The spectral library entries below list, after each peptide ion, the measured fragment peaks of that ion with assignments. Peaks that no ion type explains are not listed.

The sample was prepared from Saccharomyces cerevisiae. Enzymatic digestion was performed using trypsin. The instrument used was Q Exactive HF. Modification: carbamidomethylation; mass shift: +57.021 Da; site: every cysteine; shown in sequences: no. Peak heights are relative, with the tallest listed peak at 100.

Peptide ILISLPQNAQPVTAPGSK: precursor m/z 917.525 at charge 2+
mz:129.10 ab:13 <y1-H2O>
mz:147.11 ab:5 <y1>
mz:199.18 ab:68 <a2>
mz:226.12 ab:34 <int APG>
mz:227.18 ab:76 <b2>
mz:234.14 ab:11 <y2>
mz:242.11 ab:4 <int PGS>
mz:254.15 ab:6 <int VTA-H2O>
mz:272.16 ab:4 <int VTA>
mz:291.17 ab:6 <y3>
mz:325.19 ab:3 <int QPV>
mz:339.20 ab:12 <int LPQ>
mz:340.16 ab:22 <int PQN>
mz:370.21 ab:4 <y4-H2O>
mz:388.22 ab:100 <y4>
mz:409.28 ab:38 <b4-H2O>
mz:427.29 ab:16 <b4>
mz:459.26 ab:26 <y5>
mz:539.26 ab:33 <int PQNAQ>
mz:560.30 ab:24 <y6>
mz:756.42 ab:79 <y8>
mz:867.45 ab:12 <y9-NH3>
mz:955.52 ab:4 <y10>
mz:1069.56 ab:16 <y11>
mz:1277.65 ab:3 <y13-NH3>
mz:1294.67 ab:35 <y13>
Estimated confidence: firm

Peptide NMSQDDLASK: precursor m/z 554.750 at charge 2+
mz:84.08 ab:60 <Imm-K-NH3>
mz:87.06 ab:15 <a1>
mz:88.04 ab:54 <Imm-D>
mz:101.07 ab:22 <Imm-Q>
mz:104.05 ab:34 <Imm-M>
mz:129.10 ab:100 <y1-H2O>
mz:147.11 ab:68 <y1>
mz:218.10 ab:61 <a2>
mz:229.06 ab:28 <b2-NH3>
mz:234.14 ab:46 <y2>
mz:305.18 ab:39 <y3>
mz:316.10 ab:4 <b3-NH3>
mz:331.12 ab:5 <int SQD>
mz:344.14 ab:23 <int DDL>
mz:359.12 ab:12 <int QDD>
mz:415.18 ab:4 <int DDLA>
mz:418.27 ab:37 <y4>
mz:446.15 ab:19 <int SQDD>
mz:533.29 ab:20 <y5>
mz:648.32 ab:11 <y6>
mz:759.35 ab:4 <y7-NH3>
mz:863.41 ab:16 <y8>
Estimated confidence: firm